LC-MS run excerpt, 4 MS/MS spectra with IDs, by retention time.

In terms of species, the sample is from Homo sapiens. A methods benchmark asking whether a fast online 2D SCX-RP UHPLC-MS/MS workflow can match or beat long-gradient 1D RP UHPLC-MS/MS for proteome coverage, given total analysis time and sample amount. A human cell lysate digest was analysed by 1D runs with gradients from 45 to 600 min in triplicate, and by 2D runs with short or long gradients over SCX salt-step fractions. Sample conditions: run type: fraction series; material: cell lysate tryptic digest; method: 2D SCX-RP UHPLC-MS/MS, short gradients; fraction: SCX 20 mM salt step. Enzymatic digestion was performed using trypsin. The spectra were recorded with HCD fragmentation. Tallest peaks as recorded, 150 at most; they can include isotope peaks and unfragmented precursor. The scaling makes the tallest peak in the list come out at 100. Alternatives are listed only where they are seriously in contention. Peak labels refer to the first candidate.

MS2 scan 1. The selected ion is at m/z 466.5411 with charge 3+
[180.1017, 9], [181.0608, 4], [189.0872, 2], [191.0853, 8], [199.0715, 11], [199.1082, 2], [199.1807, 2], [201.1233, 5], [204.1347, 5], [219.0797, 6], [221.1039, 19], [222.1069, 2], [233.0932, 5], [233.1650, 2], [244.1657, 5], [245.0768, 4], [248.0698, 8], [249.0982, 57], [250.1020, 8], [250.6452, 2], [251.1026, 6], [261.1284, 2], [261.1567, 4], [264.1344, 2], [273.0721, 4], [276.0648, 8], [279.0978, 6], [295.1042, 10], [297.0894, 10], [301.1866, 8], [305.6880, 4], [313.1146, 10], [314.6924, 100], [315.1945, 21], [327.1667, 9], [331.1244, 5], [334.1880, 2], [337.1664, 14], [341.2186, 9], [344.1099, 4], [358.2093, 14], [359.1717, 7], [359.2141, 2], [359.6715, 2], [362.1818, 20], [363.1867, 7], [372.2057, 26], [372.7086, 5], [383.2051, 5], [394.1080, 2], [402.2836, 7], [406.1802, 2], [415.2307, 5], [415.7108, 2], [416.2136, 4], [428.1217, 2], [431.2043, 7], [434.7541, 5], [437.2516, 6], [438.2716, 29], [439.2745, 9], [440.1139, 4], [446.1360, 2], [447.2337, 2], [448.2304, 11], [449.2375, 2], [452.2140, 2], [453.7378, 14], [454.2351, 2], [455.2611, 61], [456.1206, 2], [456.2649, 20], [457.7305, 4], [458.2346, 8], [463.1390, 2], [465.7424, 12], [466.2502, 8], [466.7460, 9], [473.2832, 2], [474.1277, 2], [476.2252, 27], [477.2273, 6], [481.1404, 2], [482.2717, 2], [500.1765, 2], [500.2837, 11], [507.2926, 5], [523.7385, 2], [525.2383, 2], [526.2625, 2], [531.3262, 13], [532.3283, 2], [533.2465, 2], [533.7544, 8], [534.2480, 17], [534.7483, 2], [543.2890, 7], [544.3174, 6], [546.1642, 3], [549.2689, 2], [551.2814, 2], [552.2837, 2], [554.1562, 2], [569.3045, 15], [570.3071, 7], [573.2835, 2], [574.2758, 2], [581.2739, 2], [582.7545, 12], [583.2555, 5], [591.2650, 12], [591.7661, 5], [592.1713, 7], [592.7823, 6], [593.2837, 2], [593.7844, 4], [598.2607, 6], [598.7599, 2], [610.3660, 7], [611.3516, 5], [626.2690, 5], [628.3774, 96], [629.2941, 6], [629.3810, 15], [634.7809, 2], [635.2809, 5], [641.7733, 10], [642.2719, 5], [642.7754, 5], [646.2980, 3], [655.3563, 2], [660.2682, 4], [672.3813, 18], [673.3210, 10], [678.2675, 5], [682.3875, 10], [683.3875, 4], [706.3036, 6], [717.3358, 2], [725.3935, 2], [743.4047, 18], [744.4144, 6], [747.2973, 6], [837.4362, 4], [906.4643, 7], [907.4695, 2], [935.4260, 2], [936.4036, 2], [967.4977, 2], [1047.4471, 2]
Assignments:
y3 402.2836
y4 531.3262
y5 628.3774
y5(2+) 314.6924
y6 743.4047
y6(2+) 372.2057
y7 906.4643
y7(2+) 453.7378
y8(2+) 533.7544
y9(2+) 591.2650
y10(2+) 634.7809
y5-H2O 610.3660
y5-NH3 611.3516
y5-H2O(2+) 305.6880
y6-H2O 725.3935
y8-NH3(2+) 525.2383
y9-NH3(2+) 582.7545
y10-NH3(2+) 626.2690
b2-H2O 199.0715
b4-H2O 474.1277
a2 189.0872
internal PER 383.2051
internal PERV 482.2717
internal N[+0.9840]C[+57.0215]YD 554.1562
y5(2+) 13C 315.1945
y6(2+) 13C 372.7086
y7(2+) 13C 454.2351
y4 13C 532.3283
y9-NH3(2+) 13C 583.2555
y9(2+) 13C 591.7661
y5 13C 629.3810
y6 13C 744.4144
y7 13C 907.4695
Interpretation: ESN[+0.9840]C[+57.0215]YDPERVK [0.95]

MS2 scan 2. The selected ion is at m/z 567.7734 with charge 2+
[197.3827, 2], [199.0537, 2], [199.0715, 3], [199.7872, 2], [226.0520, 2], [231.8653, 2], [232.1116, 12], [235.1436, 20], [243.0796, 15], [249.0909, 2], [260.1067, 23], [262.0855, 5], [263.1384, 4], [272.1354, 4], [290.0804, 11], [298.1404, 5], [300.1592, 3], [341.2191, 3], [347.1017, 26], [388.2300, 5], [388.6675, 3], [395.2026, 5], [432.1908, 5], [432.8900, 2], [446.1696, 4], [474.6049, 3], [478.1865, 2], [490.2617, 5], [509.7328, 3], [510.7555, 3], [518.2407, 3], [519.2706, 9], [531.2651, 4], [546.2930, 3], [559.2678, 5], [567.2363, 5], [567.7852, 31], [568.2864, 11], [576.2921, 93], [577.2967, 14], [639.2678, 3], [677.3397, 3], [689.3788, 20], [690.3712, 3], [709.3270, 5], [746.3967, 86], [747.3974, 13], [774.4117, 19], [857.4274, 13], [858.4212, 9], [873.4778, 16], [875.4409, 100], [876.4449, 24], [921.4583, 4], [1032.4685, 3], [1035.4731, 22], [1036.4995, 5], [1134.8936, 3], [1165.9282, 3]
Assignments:
y3 388.2300
y4 519.2706
y5 576.2921
y6 689.3788
y7 746.3967
y8 875.4409
y9 1035.4731
y9(2+) 518.2407
b2 260.1067
b4 446.1696
y2-NH3 272.1354
a2 232.1116
internal C[+57.0215]Q[+0.9840]-CO 262.0855
internal C[+57.0215]Q[+0.9840] 290.0804
internal C[+57.0215]Q[+0.9840]G 347.1017
y5 13C 577.2967
y7 13C 747.3974
y8 13C 876.4449
Interpretation: VC[+57.0215]Q[+0.9840]GIGMVNR [0.99]

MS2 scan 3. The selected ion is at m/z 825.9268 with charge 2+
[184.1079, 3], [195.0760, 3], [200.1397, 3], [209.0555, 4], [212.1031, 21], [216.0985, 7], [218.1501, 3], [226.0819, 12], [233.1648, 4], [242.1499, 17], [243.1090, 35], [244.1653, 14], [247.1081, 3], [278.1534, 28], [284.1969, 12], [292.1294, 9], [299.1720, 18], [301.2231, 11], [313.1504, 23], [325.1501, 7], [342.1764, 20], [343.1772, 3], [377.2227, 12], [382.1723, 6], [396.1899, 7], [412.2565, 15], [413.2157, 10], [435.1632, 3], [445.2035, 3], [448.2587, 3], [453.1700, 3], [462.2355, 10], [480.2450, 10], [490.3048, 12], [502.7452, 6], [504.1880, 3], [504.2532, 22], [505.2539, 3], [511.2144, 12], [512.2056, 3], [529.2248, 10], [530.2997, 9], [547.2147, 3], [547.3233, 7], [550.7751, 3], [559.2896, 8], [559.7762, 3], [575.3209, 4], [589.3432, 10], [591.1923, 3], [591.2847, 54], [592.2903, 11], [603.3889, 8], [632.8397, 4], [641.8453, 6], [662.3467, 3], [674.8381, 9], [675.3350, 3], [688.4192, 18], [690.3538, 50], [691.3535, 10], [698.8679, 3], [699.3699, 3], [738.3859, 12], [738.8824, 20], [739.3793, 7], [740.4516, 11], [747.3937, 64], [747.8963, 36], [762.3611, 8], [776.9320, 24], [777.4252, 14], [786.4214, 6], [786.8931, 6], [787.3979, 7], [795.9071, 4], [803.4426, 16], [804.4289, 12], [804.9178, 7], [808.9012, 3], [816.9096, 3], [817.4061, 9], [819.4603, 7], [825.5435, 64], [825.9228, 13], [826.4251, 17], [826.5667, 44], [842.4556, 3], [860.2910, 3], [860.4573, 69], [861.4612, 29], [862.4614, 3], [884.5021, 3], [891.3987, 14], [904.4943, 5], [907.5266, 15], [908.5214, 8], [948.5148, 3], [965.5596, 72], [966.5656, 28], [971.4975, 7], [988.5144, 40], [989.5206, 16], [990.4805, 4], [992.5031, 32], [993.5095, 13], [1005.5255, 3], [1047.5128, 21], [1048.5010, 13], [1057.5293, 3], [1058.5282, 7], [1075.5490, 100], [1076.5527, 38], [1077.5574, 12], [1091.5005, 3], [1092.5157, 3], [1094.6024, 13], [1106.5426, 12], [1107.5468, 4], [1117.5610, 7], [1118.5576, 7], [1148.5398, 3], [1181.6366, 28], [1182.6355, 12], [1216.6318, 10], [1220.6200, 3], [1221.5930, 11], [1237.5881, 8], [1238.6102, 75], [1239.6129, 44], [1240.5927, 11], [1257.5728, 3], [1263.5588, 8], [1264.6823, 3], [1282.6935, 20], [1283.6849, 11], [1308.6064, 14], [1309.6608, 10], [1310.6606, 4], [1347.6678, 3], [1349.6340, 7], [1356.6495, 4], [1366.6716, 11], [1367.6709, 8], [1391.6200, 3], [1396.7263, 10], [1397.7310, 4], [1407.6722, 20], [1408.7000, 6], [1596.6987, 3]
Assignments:
y5 504.2532
y6 591.2847
y7 690.3538
y8 803.4426
y9 860.4573
y10 988.5144
y11 1075.5490
y12 1238.6102
y13 1366.6716
b3 284.1969
b4 412.2565
b5 575.3209
b6 662.3467
y9-H2O 842.4556
y10-NH3 971.4975
y11-H2O 1057.5293
y11-NH3 1058.5282
y12-NH3 1221.5930
y13-NH3 1349.6340
y13-H2O(2+) 674.8381
a5 547.3233
internal GLQ 299.1720
internal GLQY 462.2355
y5 13C 505.2539
y6 13C 592.2903
y13-H2O(2+) 13C 675.3350
y7 13C 691.3535
y9 13C 861.4612
y9 13C2 862.4614
y10 13C 989.5206
y11 13C 1076.5527
y11 13C2 1077.5574
y12 13C 1239.6129
y13 13C 1367.6709
Interpretation: LGLQYSQGLVSGSNAR isolated at M+1 [0.90]

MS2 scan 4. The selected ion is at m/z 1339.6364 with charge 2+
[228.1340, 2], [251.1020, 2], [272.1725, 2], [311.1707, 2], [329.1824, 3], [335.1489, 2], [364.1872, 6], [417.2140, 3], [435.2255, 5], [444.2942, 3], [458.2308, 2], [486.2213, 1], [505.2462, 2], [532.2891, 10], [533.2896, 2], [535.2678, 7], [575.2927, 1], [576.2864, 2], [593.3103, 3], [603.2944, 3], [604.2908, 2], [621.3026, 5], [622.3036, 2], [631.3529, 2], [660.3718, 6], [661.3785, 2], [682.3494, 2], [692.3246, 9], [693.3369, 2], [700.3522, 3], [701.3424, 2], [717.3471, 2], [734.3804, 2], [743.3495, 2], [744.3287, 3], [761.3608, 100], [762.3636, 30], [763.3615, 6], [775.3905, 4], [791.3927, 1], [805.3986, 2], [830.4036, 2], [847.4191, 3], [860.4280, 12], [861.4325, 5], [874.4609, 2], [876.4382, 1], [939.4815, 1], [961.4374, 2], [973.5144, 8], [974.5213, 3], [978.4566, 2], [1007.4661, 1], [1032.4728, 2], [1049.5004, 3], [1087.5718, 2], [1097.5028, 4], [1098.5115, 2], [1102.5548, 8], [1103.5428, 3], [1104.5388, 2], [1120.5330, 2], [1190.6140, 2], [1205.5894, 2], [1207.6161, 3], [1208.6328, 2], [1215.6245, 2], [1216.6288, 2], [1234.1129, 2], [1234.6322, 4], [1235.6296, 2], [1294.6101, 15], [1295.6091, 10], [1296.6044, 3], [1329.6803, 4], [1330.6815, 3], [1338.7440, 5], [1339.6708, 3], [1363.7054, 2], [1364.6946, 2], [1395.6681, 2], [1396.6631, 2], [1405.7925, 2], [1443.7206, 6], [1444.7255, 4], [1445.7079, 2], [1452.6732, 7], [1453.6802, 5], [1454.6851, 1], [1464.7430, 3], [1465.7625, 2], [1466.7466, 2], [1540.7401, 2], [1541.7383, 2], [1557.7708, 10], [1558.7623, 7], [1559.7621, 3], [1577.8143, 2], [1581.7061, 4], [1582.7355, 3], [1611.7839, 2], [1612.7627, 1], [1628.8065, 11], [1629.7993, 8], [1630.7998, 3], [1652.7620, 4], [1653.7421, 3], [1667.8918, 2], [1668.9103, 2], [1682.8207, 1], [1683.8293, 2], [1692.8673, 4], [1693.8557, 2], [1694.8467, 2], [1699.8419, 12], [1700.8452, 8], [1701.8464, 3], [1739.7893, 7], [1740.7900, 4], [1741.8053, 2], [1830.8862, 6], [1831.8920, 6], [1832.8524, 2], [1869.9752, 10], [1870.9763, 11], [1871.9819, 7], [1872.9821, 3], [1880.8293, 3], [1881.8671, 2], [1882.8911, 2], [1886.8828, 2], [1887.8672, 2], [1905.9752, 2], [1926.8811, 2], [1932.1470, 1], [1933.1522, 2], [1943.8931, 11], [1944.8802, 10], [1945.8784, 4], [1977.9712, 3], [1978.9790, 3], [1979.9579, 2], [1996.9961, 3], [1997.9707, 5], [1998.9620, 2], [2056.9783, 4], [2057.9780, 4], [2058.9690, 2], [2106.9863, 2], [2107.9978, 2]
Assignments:
y2 335.1489
y4 535.2678
y6 761.3608
y7 860.4280
y8 973.5144
y9 1102.5548
y11 1329.6803
y12 1443.7206
y13 1557.7708
y14 1628.8065
y15 1699.8419
y16 1830.8862
y17 1977.9712
y18 2106.9863
b3 329.1824
b6 700.3522
b7 847.4191
b8 978.4566
b9 1049.5004
b10 1120.5330
y6-H2O 743.3495
y6-NH3 744.3287
y13-NH3 1540.7401
y14-NH3 1611.7839
y15-NH3 1682.8207
b3-H2O 311.1707
b8-NH3 961.4374
b9-NH3 1032.4728
internal NL 228.1340
internal NLEE 486.2213
y6 13C 762.3636
y6 13C2 763.3615
y7 13C 861.4325
y8 13C 974.5213
y11 13C 1330.6815
y12 13C 1444.7255
y13-NH3 13C 1541.7383
y13 13C 1558.7623
y13 13C2 1559.7621
y14 13C 1629.7993
y14 13C2 1630.7998
y15-NH3 13C 1683.8293
y15 13C 1700.8452
y15 13C2 1701.8464
y16 13C 1831.8920
y17 13C 1978.9790
y18 13C 2107.9978
Interpretation: LTNLEEFMAANNNLELVPESLC[+57.0215]R isolated at M+1 [0.90]